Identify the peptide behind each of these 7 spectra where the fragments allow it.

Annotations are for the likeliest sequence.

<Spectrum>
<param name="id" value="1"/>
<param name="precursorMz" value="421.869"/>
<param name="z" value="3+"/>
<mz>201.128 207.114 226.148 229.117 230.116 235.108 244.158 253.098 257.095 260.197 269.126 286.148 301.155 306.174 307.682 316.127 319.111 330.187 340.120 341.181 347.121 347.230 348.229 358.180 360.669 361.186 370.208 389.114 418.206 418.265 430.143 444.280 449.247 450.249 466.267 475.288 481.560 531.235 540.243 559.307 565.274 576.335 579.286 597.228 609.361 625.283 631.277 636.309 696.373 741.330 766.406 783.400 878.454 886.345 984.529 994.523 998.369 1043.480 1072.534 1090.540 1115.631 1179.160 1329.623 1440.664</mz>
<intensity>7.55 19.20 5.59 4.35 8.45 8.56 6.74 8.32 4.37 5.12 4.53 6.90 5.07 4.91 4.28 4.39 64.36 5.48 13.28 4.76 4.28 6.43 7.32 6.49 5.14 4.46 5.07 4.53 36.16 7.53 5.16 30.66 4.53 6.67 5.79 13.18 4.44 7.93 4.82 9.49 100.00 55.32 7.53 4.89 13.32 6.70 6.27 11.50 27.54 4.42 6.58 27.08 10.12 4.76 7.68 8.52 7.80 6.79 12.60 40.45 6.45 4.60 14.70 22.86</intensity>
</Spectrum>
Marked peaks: y9 = 1090.540 | y9-H2O = 1072.534 | y5 = 636.309 | b4 = 531.235 | y4 = 579.286 | y2-NH3 = 286.148 | y3 = 450.249 | y6-H2O^2 = 358.180
Leading candidate: [Acetyl]-MNRSPGEFQR (0.90)

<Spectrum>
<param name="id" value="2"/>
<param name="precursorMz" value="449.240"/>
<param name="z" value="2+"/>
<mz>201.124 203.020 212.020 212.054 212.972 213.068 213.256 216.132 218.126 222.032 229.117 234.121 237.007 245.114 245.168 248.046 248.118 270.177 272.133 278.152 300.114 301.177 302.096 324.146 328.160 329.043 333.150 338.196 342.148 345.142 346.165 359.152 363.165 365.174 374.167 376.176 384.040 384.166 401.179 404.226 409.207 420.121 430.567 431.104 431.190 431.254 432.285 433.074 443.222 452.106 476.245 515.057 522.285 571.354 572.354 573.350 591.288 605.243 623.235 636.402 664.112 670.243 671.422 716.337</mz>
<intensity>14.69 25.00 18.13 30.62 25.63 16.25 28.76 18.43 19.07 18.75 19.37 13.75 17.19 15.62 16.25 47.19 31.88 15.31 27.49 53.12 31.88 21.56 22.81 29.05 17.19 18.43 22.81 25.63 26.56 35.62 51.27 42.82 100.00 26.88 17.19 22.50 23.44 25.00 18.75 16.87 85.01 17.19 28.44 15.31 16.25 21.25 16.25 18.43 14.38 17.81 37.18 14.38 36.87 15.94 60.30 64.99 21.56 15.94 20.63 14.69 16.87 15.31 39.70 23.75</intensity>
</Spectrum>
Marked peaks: y3 = 409.207 | y4 = 522.285 | b2 = 229.117 | y2-NH3 = 245.114 | a2 = 201.124
Leading candidate: DLFIFDK (0.35); something else (0.65)

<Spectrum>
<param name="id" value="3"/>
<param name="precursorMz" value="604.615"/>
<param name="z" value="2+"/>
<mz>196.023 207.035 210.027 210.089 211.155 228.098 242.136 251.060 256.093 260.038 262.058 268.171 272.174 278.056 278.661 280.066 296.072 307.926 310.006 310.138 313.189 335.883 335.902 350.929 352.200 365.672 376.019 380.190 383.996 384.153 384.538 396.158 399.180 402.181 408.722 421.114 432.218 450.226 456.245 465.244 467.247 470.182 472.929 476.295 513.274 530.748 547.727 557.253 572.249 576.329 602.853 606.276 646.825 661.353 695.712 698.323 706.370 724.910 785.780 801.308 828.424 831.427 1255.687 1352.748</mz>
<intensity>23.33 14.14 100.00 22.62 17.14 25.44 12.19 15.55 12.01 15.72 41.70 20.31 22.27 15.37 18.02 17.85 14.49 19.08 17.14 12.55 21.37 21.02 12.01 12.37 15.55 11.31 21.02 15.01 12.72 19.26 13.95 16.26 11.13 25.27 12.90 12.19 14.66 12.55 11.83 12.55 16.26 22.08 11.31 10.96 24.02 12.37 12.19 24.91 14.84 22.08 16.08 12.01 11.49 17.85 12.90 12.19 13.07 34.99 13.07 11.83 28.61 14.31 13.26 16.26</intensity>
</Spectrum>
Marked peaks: no assignments
Leading candidate: no peptide assigned

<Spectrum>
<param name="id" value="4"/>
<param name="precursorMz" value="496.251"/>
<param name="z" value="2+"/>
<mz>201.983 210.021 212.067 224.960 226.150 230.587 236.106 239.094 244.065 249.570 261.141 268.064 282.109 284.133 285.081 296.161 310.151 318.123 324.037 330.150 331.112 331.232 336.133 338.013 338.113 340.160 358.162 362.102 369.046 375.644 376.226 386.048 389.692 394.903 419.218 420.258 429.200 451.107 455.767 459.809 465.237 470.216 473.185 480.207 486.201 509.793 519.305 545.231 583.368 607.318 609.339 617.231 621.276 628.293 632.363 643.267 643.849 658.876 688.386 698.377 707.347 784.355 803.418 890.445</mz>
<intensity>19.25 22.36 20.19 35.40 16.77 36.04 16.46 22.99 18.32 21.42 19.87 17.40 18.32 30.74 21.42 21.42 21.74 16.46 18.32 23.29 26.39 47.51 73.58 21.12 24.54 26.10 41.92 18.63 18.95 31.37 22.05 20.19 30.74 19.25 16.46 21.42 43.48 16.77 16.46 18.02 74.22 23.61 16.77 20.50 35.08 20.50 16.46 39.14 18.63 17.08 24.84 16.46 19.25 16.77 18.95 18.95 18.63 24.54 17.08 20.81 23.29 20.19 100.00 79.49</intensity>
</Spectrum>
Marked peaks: y7 = 803.418 | y8 = 890.445 | y3 = 331.232 | b6-H2O = 643.267 | y6 = 688.386
Leading candidate: TSDDIEALK (0.70); something else (0.30)

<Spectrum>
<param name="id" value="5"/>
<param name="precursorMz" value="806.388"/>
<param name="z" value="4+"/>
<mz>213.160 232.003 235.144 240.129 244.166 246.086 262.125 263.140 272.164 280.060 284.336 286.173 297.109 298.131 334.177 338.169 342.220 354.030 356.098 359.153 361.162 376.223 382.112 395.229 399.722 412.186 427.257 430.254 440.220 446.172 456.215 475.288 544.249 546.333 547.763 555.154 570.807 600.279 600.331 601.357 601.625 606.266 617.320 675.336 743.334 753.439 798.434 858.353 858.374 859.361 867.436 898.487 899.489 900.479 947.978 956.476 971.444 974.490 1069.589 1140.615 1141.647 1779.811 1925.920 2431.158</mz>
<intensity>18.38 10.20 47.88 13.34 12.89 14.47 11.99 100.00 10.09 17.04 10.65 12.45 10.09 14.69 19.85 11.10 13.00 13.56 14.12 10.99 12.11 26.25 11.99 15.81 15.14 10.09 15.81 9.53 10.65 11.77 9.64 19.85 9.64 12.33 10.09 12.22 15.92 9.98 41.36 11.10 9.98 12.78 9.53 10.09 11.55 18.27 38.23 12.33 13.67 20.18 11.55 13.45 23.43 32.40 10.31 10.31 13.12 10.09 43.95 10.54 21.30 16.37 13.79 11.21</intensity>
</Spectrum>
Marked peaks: b9 = 971.444 | y2 = 244.166 | b8 = 858.353 | b7 = 743.334 | y9-NH3 = 956.476 | y18^3 = 675.336 | b11^2 = 600.279
Leading candidate: GDARVEDDLLDVFNSSMEQKPVNFNGTPK (0.60); something else (0.40)

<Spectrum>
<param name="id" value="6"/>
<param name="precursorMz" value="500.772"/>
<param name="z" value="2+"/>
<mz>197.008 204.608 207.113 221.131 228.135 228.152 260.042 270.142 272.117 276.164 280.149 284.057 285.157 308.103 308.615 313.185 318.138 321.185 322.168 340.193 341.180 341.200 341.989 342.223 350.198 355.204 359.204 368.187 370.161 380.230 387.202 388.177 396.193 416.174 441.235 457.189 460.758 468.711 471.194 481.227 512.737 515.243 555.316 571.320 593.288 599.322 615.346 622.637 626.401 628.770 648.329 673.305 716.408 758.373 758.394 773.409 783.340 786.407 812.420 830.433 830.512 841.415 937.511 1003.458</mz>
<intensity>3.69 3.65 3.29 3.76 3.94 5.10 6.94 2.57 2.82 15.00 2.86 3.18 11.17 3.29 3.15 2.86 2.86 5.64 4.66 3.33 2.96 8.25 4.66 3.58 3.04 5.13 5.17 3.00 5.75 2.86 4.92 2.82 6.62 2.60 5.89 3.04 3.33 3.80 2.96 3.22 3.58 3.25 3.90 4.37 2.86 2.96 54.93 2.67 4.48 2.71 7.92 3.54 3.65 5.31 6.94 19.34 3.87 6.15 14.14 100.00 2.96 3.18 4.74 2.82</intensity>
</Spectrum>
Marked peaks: no assignments
Leading candidate: none found

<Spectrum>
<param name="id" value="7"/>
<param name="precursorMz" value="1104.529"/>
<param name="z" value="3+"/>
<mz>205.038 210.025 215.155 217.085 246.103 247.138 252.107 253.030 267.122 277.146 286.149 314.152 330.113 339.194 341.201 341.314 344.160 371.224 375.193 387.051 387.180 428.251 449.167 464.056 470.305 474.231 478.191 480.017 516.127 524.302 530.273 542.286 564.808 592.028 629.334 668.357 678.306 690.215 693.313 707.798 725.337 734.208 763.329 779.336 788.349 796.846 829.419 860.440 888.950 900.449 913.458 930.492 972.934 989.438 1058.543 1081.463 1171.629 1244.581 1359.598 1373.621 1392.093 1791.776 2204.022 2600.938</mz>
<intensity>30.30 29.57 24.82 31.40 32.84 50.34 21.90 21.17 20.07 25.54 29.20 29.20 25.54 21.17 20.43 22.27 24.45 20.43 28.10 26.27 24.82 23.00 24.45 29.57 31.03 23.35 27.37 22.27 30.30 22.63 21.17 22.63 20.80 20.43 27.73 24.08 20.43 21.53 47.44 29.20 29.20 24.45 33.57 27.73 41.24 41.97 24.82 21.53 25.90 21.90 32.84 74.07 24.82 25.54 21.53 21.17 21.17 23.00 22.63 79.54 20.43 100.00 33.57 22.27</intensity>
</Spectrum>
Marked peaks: b17 = 1791.776 | b13 = 1373.621 | y8 = 930.492 | y8-NH3 = 913.458 | b4 = 470.305 | b19^2 = 989.438 | internal TEMS = 449.167 | internal LISN = 428.251 | b12 = 1244.581 | b9 = 900.449 | y9 = 1058.543 | y10 = 1171.629 | b13-H2O^2 = 678.306
Leading candidate: RSLISNGGDQDTEMSEAVSYIQPLLEESSR (0.90)

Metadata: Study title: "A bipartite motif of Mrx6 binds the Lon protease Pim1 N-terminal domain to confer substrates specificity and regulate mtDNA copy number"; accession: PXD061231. Organism of origin: Saccharomyces cerevisiae. The proteins had been digested by trypsin. MS used: impact II. The peak lists were processed by MaxQuant, which moves fragments of known charge to their 1+ m/z.